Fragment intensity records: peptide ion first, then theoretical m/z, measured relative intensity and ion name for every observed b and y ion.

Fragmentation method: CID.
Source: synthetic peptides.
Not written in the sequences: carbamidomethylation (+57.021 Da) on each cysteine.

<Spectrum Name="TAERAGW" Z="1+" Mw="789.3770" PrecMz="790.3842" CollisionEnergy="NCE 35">
<mz>262.119 302.135 333.156 458.236 489.257 529.273 586.294 618.299 689.337</mz>
<intensity>2 6 3 55 100 12 26 8 9</intensity>
<ann>"y(2)" "b(3)" "y(3)" "b(4)" "y(4)" "b(5)" "b(6)" "y(5)" "y(6)"</ann>
</Spectrum>

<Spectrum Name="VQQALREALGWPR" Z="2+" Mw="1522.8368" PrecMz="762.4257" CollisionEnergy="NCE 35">
<mz>228.134 272.172 348.711 350.200 356.193 413.233 427.230 448.751 458.251 492.772 515.273 533.804 540.314 549.314 584.833 626.844 628.357 648.862 675.370 696.415 699.394 712.891 825.458 828.436 896.495 984.537 1009.579 1066.600 1097.621 1168.659 1252.680 1296.717 1349.732</mz>
<intensity>5 27 4 2 11 3 5 2 10 5 44 3 6 7 10 4 29 15 5 28 93 10 48 53 18 1 38 66 1 2 100 2 19</intensity>
<ann>"b(2)" "y(2)" "b(6)^2" "y(6)^2" "b(3)" "b(7)^2" "b(4)" "b(8)^2" "y(3)" "y(8)^2" "y(4)" "b(10)^2" "b(5)" "y(9)^2" "y(10)^2" "b(11)^2" "y(5)" "y(11)^2" "b(12)^2" "b(6)" "y(6)" "y(12)^2" "b(7)" "y(7)" "b(8)" "y(8)" "b(9)" "b(10)" "y(9)" "y(10)" "b(11)" "y(11)" "b(12)"</ann>
</Spectrum>

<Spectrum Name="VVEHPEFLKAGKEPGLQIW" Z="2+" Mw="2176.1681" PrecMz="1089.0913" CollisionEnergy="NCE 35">
<mz>465.246 668.375 691.341 713.398 781.422 809.933 838.409 842.441 856.972 866.475 925.502 930.504 951.493 970.536 987.046 990.023 1027.557 1039.557 1079.588 1098.594 1150.625 1207.647 1226.689 1335.742 1339.773 1464.785 1486.842 1615.884 1618.859 1712.937 1731.943</mz>
<intensity>14 2 4 32 2 4 7 3 13 11 22 35 16 3 100 7 13 2 4 5 4 4 10 13 5 23 4 2 1 17 4</intensity>
<ann>"b(4)" "b(12)^2" "b(6)" "y(6)" "b(14)^2" "b(15)^2" "b(7)" "y(7)" "y(15)^2" "b(16)^2" "y(16)^2" "b(17)^2" "b(8)" "y(8)" "b(18)^2" "y(17)^2" "y(9)" "y(18)^2" "b(9)" "y(10)" "b(10)" "b(11)" "y(11)" "b(12)" "y(12)" "b(13)" "y(13)" "y(14)" "b(15)" "y(15)" "b(16)"</ann>
</Spectrum>

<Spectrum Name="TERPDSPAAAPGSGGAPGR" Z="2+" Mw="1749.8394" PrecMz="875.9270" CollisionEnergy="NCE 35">
<mz>329.193 387.199 514.273 599.278 601.305 658.327 686.310 755.379 760.882 826.417 854.400 897.454 925.437 968.491 996.474 1065.544 1152.576 1237.581 1351.624 1364.655 1422.661</mz>
<intensity>2 5 2 90 2 2 7 16 21 7 29 4 4 4 10 16 100 1 2 12 6</intensity>
<ann>"y(3)" "b(3)" "y(6)" "b(5)" "y(7)" "y(8)" "b(6)" "y(9)" "y(17)^2" "y(10)" "b(8)" "y(11)" "b(9)" "y(12)" "b(10)" "y(13)" "y(14)" "b(13)" "b(15)" "y(16)" "b(16)"</ann>
</Spectrum>

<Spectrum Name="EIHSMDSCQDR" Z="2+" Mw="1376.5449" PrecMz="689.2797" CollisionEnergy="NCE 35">
<mz>380.193 467.225 568.216 578.235 598.265 624.758 665.267 713.292 780.294 911.335 998.367 1135.426 1203.441</mz>
<intensity>15 4 100 4 4 22 33 11 26 22 52 4 4</intensity>
<ann>"b(3)" "b(4)" "y(9)^2" "y(4)" "b(5)" "y(10)^2" "y(5)" "b(6)" "y(6)" "y(7)" "y(8)" "y(9)" "b(10)"</ann>
</Spectrum>

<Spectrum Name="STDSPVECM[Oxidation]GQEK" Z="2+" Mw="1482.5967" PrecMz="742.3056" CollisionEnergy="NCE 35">
<mz>276.155 304.114 391.146 404.214 461.235 488.199 547.236 587.267 590.752 608.271 648.266 698.790 716.310 768.302 876.340 897.344 996.412 1023.376 1080.397 1093.465 1180.497 1208.456 1295.524 1337.498</mz>
<intensity>4 4 22 3 14 3 91 20 52 12 23 14 17 44 5 70 12 7 3 100 19 7 8 11</intensity>
<ann>"y(2)" "b(3)" "b(4)" "y(3)" "y(4)" "b(5)" "y(9)^2" "b(6)" "y(10)^2" "y(5)" "y(11)^2" "y(12)^2" "b(7)" "y(6)" "b(8)" "y(7)" "y(8)" "b(9)" "b(10)" "y(9)" "y(10)" "b(11)" "y(11)" "b(12)"</ann>
</Spectrum>

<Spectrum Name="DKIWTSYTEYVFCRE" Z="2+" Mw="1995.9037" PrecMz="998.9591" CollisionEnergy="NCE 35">
<mz>304.162 357.213 447.721 464.192 498.245 501.721 543.293 562.767 611.261 633.777 644.340 677.293 693.832 710.329 727.816 731.372 767.367 820.856 847.382 873.392 877.398 894.436 925.433 941.446 1002.435 1103.483 1124.526 1266.546 1287.589 1353.578 1386.658 1454.626 1533.726 1640.705 1693.757 1753.789</mz>
<intensity>5 15 5 14 2 1 16 2 65 3 13 3 2 35 3 10 2 5 3 58 7 20 47 78 4 75 16 53 15 96 31 100 9 95 4 24</intensity>
<ann>"y(2)" "b(3)" "b(7)^2" "y(3)" "b(8)^2" "y(7)^2" "b(4)" "b(9)^2" "y(4)" "y(9)^2" "b(5)" "y(10)^2" "b(11)^2" "y(5)" "y(11)^2" "b(6)" "b(12)^2" "y(12)^2" "b(13)^2" "y(6)" "y(13)^2" "b(7)" "b(14)^2" "y(14)^2" "y(7)" "y(8)" "b(9)" "y(9)" "b(10)" "y(10)" "b(11)" "y(11)" "b(12)" "y(12)" "b(13)" "y(13)"</ann>
</Spectrum>